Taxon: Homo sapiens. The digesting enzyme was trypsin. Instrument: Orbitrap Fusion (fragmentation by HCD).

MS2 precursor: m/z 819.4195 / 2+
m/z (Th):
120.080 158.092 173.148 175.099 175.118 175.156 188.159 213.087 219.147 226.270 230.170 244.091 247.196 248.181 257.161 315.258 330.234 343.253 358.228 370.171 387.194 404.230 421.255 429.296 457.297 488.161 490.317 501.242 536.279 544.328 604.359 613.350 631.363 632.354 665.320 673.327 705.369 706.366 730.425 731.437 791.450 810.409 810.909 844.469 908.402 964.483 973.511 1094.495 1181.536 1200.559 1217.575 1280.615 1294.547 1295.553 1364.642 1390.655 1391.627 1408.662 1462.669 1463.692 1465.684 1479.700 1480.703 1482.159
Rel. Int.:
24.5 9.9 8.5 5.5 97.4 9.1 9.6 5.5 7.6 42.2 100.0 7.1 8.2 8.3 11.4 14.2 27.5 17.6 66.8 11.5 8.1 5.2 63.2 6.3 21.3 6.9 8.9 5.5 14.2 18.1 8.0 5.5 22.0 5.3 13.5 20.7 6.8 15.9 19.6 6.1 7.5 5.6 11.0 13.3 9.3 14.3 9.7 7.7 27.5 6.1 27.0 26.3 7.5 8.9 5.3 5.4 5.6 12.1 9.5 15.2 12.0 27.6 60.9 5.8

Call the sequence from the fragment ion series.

Charge 2+ and m/z 819.4195 put the neutral mass of the precursor at 1636.824 Da.

y ladder (C-terminus first), start = water + proton (19.018):
y1 175.118: +156.100 = R
y3 421.255: +246.137 = maybe F + V; order not shown
y4 536.279: +115.024 = D
y5 665.320: +129.041 = E
y7 908.402: +243.082 = maybe D + Q, or E + N, or G + W; order not shown
y(n) 1094.495: +186.093 = maybe W, or S + V; order not shown
y(n) 1181.536: +87.041 = S
y(n) 1280.615: +99.079 = V
From the final y ion to the whole peptide (MH+): 357.22 = Q with the terminal +229.16

b series from the N-terminal end, starting value H+ (1.007):
b1 358.228: +357.221 = Q with the terminal +229.16
b2 457.297: +99.069 = V
b3 544.328: +87.031 = S
b4 631.363: +87.035 = S
b5 730.425: +99.062 = V
b6 844.469: +114.044 = N
b7 973.511: +129.042 = E
b9 1217.575: +244.064 = maybe D + E; order not shown
b10 1364.642: +147.067 = F
How far from the last b ion to MH+ minus water? 255.18 = maybe R + V; order not shown

Joining the ladders at b 1364.642 and y 175.118: 99.08 = V

The matched peptide is [TMT6plex]-QVSSVNEEDFVR, calculated mass 1636.826 Da.

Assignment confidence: 0.99
Peak assignments: {"imm F": 120.080, "y1-NH3": 158.092, "y1": 175.118, "intact tag": 230.170, "NE internal": 244.091, "y2-NH3": 257.161, "a1": 330.234, "b1": 358.228, "y3-NH3": 404.230, "y3": 421.255, "a2": 429.296, "b2": 457.297, "NEED internal": 488.161, "y4": 536.279, "b3": 544.328, "b4-H2O": 613.350, "b4": 631.363, "y5": 665.320, "b5": 730.425, "prec-H2O(2+)": 810.409, "prec-NH3(2+)": 810.909, "b6": 844.469, "y7": 908.402, "b7": 973.511, "y9": 1094.495, "y10": 1181.536, "b9-NH3": 1200.559, "b9": 1217.575, "y11": 1280.615, "b10": 1364.642}